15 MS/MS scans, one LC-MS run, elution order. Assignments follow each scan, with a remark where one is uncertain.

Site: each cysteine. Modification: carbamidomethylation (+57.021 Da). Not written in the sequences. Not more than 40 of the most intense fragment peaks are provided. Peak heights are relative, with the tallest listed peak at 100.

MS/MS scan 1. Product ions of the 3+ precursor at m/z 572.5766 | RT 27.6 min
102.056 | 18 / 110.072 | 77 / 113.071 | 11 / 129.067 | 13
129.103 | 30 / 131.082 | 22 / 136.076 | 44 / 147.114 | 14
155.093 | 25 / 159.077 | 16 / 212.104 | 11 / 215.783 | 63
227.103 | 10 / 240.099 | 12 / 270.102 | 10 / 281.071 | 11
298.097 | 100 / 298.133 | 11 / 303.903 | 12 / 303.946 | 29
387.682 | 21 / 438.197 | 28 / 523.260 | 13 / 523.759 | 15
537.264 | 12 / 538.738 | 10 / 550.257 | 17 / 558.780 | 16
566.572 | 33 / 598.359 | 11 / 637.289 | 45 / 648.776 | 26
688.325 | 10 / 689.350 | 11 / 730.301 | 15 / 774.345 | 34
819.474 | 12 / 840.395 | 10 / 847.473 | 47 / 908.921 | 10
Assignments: 147.114 y1 +K | 688.325 y6 | 648.776 y11 2+ | 730.301 y12 2+ +Y | 129.103 y1-H2O | 538.738 y9-H2O 2+ | 240.099 b2-NH3 | 566.572 p-H2O 3+ | 102.056 immonium E | 110.072 immonium H | 136.076 immonium Y
Putative peptide: QQYSDQDYHSSTEK - fairly high, 90%
Source protein: Tight junction protein 2 (Tjp2, Q9Z0U1)
Neutral mass: 1714.708 Da

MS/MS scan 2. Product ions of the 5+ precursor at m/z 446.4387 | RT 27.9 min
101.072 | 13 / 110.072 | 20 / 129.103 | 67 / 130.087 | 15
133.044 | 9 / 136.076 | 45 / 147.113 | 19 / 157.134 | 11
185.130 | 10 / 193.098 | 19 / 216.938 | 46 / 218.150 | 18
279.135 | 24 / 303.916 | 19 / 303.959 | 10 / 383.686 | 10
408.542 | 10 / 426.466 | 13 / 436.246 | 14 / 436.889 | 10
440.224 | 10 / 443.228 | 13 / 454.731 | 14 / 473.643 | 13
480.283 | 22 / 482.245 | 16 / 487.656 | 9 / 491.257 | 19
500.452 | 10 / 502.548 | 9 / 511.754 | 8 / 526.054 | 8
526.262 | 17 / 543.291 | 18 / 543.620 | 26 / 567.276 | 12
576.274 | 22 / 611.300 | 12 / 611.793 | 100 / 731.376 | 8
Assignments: 147.113 y1 +K | 218.150 y2 +A | 480.283 y4 +YV | 543.291 y14 3+ | 129.103 y1-H2O | 130.087 y1-NH3 | 101.072 immonium Q | 110.072 immonium H | 133.044 immonium C(cam) | 136.076 immonium Y
Putative peptide: KTDKQPAQRPSHCTIYVAK - low, 60%; alternatively none of these - low, 40%
Neutral mass: 2227.157 Da

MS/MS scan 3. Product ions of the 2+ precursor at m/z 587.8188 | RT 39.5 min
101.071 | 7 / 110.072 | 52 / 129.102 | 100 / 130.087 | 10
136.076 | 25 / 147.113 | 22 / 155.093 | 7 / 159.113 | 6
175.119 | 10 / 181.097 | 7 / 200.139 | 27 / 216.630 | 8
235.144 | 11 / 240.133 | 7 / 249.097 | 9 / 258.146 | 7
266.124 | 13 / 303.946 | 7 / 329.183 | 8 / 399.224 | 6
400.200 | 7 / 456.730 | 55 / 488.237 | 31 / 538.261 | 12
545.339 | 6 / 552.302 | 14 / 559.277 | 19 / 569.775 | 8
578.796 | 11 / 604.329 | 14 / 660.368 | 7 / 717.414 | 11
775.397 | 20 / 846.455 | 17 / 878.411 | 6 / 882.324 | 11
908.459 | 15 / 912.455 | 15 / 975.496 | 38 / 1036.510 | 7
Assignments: 147.113 y1 +K | 604.329 y6 | 717.414 y7 +L | 846.455 y8 +E | 975.496 y9 +E | 552.302 y10 2+ +K | 200.139 b2 +AK | 329.183 b3 +E | 129.102 y1-H2O | 130.087 y1-NH3 | 258.146 y2-H2O
Putative peptide: AKEELSGALEK - high, 99%
Source protein: TATA element modulatory factor (Tmf1, B9EKI3)
Neutral mass: 1173.623 Da

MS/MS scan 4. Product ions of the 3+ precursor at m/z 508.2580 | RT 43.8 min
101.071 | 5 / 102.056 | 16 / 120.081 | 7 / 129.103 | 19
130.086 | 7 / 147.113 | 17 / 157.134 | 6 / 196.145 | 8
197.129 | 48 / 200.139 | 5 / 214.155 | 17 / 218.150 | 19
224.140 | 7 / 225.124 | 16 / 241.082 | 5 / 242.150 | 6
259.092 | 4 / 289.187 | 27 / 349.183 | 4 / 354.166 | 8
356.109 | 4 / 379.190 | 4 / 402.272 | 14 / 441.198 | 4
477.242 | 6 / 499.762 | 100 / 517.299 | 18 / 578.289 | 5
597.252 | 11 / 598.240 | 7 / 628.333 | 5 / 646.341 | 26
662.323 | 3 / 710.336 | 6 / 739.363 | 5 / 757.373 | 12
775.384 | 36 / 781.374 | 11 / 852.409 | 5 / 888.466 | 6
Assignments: -
Putative peptide: no reliable match
Neutral mass: 1521.752 Da
Some peaks fit a peptide that may have been co-isolated: QLEEDIAAK/2 at m/z 508.77, with 147.113 y1 | 218.150 y2 | 242.150 b2 | 289.187 y3 | 402.272 y4 | 517.299 y5 | 646.341 y6 | 775.384 y7 | 888.466 y8

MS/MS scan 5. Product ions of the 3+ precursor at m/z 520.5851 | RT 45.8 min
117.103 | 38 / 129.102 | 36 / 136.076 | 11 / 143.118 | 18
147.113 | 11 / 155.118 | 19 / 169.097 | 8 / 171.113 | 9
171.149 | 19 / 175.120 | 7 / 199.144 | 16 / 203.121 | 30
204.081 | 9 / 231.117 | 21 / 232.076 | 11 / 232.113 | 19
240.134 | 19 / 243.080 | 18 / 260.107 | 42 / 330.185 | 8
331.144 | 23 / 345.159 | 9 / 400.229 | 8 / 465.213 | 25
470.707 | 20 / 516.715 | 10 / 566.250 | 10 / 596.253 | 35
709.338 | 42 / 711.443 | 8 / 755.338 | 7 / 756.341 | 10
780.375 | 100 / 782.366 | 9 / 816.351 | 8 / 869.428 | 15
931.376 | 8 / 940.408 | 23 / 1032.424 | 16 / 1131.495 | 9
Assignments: 147.113 y1 +K | 816.351 y8 | 931.376 y9 +D | 1032.424 y10 +T | 516.715 y10 2+ | 1131.495 y11 +V | 566.250 y11 2+ | 231.117 b2 +VM | 330.185 b3 +V | 129.102 y1-H2O | 203.121 a2
Putative peptide: VMVVVTDGESHDGSK - high, 99%
Source protein: Integrin alpha-2 (Itga2, Q62469)
Neutral mass: 1558.733 Da
Probable second peptide in the scan: VCALMSCAK/2 at m/z 520.24, with 260.107 b2 | 331.144 b3 | 465.213 y4 | 596.253 y5 | 709.338 y6 | 780.375 y7 | 940.408 y8

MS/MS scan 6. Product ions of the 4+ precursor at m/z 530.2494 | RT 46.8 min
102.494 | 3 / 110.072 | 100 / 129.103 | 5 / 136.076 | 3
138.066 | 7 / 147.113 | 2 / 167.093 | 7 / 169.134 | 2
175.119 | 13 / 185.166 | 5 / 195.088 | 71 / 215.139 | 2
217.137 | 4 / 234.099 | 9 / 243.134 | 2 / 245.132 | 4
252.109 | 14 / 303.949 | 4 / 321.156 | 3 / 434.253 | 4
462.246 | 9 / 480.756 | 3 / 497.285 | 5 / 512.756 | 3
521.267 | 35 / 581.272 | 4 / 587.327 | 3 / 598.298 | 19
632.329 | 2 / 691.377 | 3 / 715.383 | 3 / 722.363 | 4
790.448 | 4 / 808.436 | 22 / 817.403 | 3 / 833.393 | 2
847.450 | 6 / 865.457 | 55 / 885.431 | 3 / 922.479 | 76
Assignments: 175.119 y1 +R | 110.072 immonium H
Putative peptide: CSQSLKQDCISLEEHQR - low, 60%; alternatively none of these - low, 40%
Neutral mass: 2116.968 Da
Probable second peptide in the scan: HGGPLPYYR/2 at m/z 530.27, with 195.088 b2 | 252.109 b3 | 462.246 b5 | 598.298 y4 | 722.363 b7 | 808.436 y6 | 865.457 y7 | 885.431 b8 | 922.479 y8

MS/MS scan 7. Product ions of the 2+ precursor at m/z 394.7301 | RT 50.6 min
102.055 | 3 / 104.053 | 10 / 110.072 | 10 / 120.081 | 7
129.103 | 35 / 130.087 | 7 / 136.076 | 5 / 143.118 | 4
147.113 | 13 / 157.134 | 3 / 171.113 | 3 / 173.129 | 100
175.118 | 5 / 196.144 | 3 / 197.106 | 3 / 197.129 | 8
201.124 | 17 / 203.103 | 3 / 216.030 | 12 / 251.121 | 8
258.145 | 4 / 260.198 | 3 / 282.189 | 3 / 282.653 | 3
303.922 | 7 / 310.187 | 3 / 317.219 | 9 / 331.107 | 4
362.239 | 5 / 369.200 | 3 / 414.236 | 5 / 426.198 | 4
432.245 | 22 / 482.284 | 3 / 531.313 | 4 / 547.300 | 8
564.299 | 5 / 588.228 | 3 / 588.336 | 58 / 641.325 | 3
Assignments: 147.113 y1 +K | 260.198 y2 +I | 432.245 y4 +GD | 531.313 y5 +V | 258.145 b2 +KE | 414.236 b4 +VG | 129.103 y1-H2O | 130.087 y1-NH3 | 102.055 immonium E
Putative peptide: KEVGDIK - fairly high, 90%
Source protein: THUMP domain-containing protein 1 (Thumpd1, Q99J36)
Neutral mass: 787.446 Da

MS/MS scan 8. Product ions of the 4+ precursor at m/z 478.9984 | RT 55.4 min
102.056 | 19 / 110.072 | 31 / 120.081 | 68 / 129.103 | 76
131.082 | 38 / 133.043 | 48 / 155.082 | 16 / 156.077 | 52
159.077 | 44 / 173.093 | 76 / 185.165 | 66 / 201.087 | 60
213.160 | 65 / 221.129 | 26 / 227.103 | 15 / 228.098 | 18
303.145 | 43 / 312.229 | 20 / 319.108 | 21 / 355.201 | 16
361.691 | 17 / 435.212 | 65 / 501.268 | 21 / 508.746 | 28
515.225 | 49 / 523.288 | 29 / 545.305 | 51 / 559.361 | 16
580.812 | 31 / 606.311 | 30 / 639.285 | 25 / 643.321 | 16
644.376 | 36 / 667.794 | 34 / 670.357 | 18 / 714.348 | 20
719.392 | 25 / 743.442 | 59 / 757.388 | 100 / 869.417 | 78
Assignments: 129.103 y1-H2O | 102.056 immonium E | 120.081 immonium F | 133.043 immonium C(cam)
Putative peptide: LKSGETTTAEEIKAFCK - low, 50%; alternatively none of these - low, 50%
Neutral mass: 1911.964 Da
Probable second peptide in the scan: TGCTFPEKPDFH/3 at m/z 479.22, with 156.077 y1 | 159.077 b2 | 303.145 y2 | 319.108 b3 | 515.225 y4 | 643.321 y5 | 869.417 y7

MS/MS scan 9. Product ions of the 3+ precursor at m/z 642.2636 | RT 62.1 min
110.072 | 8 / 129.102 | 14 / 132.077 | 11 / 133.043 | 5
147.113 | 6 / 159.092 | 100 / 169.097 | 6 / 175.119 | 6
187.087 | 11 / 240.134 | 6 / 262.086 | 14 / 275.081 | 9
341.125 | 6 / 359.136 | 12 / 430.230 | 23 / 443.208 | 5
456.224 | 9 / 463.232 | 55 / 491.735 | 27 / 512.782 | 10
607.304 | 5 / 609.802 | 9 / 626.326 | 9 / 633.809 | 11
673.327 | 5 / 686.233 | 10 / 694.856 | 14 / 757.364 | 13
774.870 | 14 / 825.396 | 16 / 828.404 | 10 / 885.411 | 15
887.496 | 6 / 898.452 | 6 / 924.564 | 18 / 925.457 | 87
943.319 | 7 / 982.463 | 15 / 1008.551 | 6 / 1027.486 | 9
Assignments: 175.119 y1 +R | 673.327 y5 | 885.411 y7 +PD | 443.208 y7 2+ | 982.463 y8 +P | 491.735 y8 2+ | 686.233 b5 | 943.319 b7 +PC | 133.043 a1 | 110.072 immonium H | 159.092 immonium W
Putative peptide: CDHWSPCPPDTYAYR - fairly high, 90%
Source protein: Protein FAM3B (Fam3b, Q9D309)
Neutral mass: 1923.769 Da
Probable second peptide in the scan: DGWPAMGIHGDK/2 at m/z 642.30, with 147.113 y1 | 359.136 b3 | 626.326 y6 | 757.364 y7 | 828.404 y8 | 925.457 y9

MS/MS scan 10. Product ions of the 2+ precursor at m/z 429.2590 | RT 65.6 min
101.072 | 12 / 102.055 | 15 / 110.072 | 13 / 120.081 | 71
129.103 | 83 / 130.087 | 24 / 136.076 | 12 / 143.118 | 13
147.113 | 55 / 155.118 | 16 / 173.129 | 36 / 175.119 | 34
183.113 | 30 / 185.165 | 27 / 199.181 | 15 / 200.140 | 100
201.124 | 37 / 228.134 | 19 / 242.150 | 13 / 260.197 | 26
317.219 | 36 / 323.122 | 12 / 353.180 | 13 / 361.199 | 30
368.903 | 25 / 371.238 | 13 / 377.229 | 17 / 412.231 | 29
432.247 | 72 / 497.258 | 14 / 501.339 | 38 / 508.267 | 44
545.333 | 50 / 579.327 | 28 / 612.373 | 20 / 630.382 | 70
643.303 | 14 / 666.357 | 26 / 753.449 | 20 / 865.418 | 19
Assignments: 147.113 y1 +K | 260.197 y2 +L | 501.339 y4 +LQ | 630.382 y5 +E | 228.134 b2 +NL | 129.103 y1-H2O | 130.087 y1-NH3 | 612.373 y5-H2O | 200.140 a2 | 101.072 immonium Q | 102.055 immonium E
Putative peptide: NLELQLK - high, 98%
Source protein: CAP-Gly domain-containing linker protein 1 (Clip1, Q922J3)
Neutral mass: 856.503 Da

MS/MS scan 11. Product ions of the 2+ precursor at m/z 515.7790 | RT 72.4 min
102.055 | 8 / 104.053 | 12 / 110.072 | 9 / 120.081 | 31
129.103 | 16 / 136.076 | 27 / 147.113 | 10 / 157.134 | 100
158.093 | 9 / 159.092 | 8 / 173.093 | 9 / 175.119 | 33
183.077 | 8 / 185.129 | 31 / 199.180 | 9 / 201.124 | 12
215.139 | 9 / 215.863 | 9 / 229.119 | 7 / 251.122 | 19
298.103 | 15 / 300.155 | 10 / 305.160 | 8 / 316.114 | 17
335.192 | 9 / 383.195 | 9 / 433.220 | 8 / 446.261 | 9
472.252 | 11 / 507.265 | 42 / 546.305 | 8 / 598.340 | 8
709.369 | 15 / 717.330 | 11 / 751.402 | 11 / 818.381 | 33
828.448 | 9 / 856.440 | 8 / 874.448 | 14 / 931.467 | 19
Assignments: 175.119 y1 +R | 598.340 y4 +LYF | 874.448 y6 +FE | 433.220 b3 +RFE | 546.305 b4 +L | 709.369 b5 +Y | 856.440 b6 +F | 158.093 y1-NH3 | 305.160 y2-NH3 | 828.448 a6 | 507.265 p-NH3 2+ | 102.055 immonium E | 120.081 immonium F | 136.076 immonium Y
Putative peptide: RFELYFR - high, 99%
Source protein: DNA replication licensing factor MCM7 (Mcm7, Q61881)
Neutral mass: 1029.543 Da
Probable second peptide in the scan: ALEADLLTNMHTSK/3 at m/z 515.26, with 147.113 y1 | 185.129 b2 | 335.192 y3 | 472.252 y4 | 818.381 y7 | 931.467 y8

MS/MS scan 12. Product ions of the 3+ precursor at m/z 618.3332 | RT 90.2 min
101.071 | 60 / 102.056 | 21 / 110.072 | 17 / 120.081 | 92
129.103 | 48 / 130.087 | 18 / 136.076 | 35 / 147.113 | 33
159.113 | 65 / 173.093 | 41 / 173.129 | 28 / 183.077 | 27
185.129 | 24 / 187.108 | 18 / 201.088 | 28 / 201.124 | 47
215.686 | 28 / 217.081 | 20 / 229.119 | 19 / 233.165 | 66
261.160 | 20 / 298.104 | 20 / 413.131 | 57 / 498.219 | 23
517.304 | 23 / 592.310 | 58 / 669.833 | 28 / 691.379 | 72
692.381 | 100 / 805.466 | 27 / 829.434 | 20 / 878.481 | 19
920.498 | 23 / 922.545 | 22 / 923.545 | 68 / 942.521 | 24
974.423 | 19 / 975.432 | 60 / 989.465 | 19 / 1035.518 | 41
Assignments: 147.113 y1 +K | 201.124 b2 +VT | 129.103 y1-H2O | 130.087 y1-NH3 | 173.129 a2 | 102.056 immonium E | 136.076 immonium Y
Putative peptide: VTEAVECLLSLKAEYK - low, 60%; alternatively none of these - low, 40%
Neutral mass: 1851.978 Da

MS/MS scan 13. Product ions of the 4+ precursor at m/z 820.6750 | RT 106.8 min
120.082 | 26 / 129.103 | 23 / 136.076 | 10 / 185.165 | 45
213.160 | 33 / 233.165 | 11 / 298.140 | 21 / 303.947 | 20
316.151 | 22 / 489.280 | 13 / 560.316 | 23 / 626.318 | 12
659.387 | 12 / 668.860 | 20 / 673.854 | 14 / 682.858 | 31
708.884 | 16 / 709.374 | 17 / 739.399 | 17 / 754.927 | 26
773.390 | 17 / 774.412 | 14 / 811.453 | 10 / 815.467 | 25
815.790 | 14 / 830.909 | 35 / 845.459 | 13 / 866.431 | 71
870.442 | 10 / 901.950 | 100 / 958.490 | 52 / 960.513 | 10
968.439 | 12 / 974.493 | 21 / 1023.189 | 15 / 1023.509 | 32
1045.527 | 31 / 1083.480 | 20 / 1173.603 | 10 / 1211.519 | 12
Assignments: 489.280 y4 | 560.316 y5 +A | 659.387 y6 +V | 774.412 y7 +D | 974.493 y9 +EA | 1045.527 y10 +A | 708.884 y14 2+ | 830.909 y16 2+ +DE | 866.431 y17 2+ +A | 901.950 y18 2+ +A | 958.490 y19 2+ +L | 1023.189 y29 3+ | 213.160 b2 +VL | 626.318 b11 2+ | 682.858 b12 2+ +L | 739.399 b13 2+ +L | 673.854 b12-H2O 2+ | 185.165 a2 | 298.140 DSL-H2O internal | 316.151 DSL internal
Putative peptide: VLEELHKAEDSLLAADETAAKAEADVASLNR - high, 99%
Source protein: Tpm1 protein (Tpm1, B7ZNL3)
Neutral mass: 3278.671 Da

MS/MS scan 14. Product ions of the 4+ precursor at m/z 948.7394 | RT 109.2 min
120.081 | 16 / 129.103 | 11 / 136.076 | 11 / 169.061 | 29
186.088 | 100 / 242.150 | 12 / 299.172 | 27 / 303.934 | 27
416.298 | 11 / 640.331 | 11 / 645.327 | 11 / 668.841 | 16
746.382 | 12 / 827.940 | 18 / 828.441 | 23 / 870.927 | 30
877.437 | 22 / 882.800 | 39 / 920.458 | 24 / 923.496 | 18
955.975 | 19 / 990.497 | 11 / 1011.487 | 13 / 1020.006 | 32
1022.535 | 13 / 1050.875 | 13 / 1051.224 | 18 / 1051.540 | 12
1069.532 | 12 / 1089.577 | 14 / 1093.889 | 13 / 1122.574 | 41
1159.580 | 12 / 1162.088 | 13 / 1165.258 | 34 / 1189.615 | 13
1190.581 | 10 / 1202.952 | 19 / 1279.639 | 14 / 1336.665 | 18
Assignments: 416.298 y3 +LRK | 923.496 y8 | 1279.639 y11 +PCV | 640.331 y11 2+ | 1336.665 y12 +G | 668.841 y12 2+ | 870.927 y15 2+ +FQE | 920.458 y16 2+ +V | 955.975 y17 2+ +A | 1020.006 y18 2+ +Q | 1069.532 y19 2+ +V | 1162.088 y21 2+ +NA | 1050.875 y28 3+ | 1122.574 y30 3+ +SQ | 1165.258 y31 3+ +Q | 1202.952 y32 3+ +I | 186.088 b2 +GQ | 299.172 b3 +I | 827.940 b15 2+ | 129.103 y1-H2O | 1011.487 y18-NH3 2+ | 169.061 b2-NH3 | 242.150 QI internal | 120.081 immonium F | 136.076 immonium Y | 828.441 b15 2+ 13C
Putative peptide: GQIQSQSQRPVFLNAVQAVFQEGPCVYAASDLRK - fairly high, 90%
Source protein: Glutathione hydrolase 5 proenzyme (Ggt5, Q9Z2A9)
Neutral mass: 3790.928 Da

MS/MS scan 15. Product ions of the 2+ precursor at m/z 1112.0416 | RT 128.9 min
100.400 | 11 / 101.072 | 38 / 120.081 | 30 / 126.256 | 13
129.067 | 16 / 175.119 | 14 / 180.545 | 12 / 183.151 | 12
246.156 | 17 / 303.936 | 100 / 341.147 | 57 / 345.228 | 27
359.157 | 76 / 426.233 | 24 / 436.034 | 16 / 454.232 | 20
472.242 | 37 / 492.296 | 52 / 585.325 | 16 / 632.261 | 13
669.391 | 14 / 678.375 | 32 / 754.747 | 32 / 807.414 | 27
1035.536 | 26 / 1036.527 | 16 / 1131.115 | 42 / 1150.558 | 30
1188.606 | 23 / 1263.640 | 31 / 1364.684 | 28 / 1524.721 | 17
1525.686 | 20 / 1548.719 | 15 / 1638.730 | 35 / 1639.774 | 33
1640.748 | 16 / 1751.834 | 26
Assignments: 175.119 y1 +R | 246.156 y2 +A | 345.228 y3 +V | 492.296 y4 +F | 678.375 y5 +W | 807.414 y6 +E | 1035.536 y8 +DI | 1150.558 y9 +D | 1263.640 y10 +L | 1364.684 y11 +T | 1524.721 y12 +C | 1751.834 y14 +LN | 359.157 b3 +ETQ | 472.242 b4 +I | 585.325 b5 +L | 341.147 b3-H2O | 454.232 b4-H2O | 101.072 immonium Q | 120.081 immonium F
Putative peptide: ETQILNCTLDDIEWFVAR - high, 99%
Source protein: Epidermal growth factor receptor kinase substrate 8-like protein 2 (Eps8l2, Q99K30)
Neutral mass: 2222.069 Da

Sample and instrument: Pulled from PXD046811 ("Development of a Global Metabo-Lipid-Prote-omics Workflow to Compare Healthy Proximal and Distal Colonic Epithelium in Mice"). The biological source of the sample is Mus musculus. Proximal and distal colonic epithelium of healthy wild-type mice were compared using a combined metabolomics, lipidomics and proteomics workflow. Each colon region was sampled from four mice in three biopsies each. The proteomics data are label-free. Experimental condition: genotype: wild type; health: healthy. Proteolytic enzyme: trypsin. Spectra from Q Exactive HF-X, fragmentation method HCD.